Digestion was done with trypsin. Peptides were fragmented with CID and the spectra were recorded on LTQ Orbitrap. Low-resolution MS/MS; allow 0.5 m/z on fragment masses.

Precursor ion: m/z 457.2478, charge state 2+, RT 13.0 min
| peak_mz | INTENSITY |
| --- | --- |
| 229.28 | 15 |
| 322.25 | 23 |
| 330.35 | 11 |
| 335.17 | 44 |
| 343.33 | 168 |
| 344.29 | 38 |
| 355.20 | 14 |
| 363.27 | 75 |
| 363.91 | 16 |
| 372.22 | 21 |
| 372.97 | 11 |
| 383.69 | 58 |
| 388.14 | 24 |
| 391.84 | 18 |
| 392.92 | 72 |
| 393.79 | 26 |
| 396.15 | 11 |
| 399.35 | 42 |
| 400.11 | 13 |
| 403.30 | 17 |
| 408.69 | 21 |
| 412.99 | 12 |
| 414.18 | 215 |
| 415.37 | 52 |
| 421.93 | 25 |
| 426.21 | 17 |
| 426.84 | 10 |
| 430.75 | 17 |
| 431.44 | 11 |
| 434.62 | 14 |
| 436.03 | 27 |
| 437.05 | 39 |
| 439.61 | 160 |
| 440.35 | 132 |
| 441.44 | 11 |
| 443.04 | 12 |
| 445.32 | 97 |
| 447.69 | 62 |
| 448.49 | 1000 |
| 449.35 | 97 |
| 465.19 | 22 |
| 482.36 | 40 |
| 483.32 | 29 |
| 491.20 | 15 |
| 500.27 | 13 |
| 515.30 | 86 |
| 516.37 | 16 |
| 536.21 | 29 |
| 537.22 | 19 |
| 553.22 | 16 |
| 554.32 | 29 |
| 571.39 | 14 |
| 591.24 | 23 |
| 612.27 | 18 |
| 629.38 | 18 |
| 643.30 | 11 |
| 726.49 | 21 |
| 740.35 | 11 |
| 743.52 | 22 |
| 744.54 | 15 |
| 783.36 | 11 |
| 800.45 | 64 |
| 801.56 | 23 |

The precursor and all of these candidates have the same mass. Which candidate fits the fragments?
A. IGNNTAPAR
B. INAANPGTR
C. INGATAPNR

A, IGNNTAPAR. b and y ions matched in the spectrum: 10 for A, 2 for B and 4 for C.

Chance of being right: 0.99
Fragment assignments: precursor-H2O++ (448.49), y4 (414.18), y3 (343.33), y5 (515.30), y8 (800.45), y4 13C (415.37), b4 (399.35), b5-H2O (482.36), b6-NH3 (554.32), y8 13C (801.56), y7 (743.52), y7++ (372.22), y7-NH3 (726.49), y5 13C (516.37)